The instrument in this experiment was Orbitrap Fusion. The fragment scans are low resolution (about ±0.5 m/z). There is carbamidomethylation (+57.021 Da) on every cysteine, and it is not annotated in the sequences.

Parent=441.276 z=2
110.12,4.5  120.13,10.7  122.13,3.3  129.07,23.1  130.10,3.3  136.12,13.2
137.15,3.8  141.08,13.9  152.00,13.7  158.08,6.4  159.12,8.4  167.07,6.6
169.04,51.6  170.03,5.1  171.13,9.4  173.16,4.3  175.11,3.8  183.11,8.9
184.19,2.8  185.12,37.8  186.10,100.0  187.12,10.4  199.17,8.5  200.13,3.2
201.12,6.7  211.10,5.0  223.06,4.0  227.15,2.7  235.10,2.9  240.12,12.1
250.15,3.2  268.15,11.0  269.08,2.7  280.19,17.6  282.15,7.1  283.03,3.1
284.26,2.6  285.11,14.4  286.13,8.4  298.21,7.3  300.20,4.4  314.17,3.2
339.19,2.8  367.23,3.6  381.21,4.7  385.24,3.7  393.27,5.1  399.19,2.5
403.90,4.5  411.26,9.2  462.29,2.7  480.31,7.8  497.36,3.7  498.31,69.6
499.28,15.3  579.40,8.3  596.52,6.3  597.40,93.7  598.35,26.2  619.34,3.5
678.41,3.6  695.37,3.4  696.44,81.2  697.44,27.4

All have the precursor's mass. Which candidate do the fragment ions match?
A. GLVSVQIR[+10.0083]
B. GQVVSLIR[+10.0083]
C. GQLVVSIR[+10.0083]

B fits best. Per candidate, the matched b and y ions number 4 for A, 9 for B and 7 for C.

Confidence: high
Interpreted peaks: 158.08 a2; 167.07 y1-H2O; 169.04 b2-NH3; 185.12 y1; 186.10 b2; 268.15 b3-NH3; 280.19 y2-H2O; 285.11 b3; 298.21 y2; 367.23 b4-NH3; 393.27 y3-H2O; 411.26 y3; 480.31 y4-H2O; 498.31 y4; 499.28 y4+i; 579.40 y5-H2O; 597.40 y5; 598.35 y5+i; 678.41 y6-H2O; 696.44 y6; 697.44 b7